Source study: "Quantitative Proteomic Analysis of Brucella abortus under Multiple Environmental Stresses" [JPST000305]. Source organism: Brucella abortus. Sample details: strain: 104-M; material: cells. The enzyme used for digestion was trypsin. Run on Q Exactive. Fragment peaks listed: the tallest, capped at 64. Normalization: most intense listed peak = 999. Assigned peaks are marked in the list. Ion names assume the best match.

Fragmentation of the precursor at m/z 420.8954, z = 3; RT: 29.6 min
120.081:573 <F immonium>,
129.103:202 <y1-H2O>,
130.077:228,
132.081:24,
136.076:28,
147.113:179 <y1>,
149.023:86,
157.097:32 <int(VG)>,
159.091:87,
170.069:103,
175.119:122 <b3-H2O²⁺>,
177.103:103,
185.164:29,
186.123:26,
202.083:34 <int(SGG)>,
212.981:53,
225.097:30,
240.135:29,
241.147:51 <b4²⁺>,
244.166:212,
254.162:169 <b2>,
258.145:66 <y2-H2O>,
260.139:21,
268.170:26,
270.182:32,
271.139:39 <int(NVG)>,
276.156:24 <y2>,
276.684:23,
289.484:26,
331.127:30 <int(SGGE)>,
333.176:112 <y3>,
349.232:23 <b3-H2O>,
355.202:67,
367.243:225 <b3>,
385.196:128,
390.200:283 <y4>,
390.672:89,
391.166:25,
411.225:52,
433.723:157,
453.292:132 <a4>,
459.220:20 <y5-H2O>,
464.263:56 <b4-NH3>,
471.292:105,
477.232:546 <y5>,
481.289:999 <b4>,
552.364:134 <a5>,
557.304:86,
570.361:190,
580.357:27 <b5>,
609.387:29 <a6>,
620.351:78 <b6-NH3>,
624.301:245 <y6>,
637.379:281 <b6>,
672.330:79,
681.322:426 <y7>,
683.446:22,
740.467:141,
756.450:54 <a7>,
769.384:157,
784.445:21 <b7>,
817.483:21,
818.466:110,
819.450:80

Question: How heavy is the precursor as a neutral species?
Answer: 1259.664 Da, calculated as (m/z − 1.00728) × 3.

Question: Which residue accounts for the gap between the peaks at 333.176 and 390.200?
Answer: The difference is 57.024, which corresponds to glycine (G), residue mass 57.021.

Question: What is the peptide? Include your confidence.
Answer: RPLNVGFSGGEK (0.99)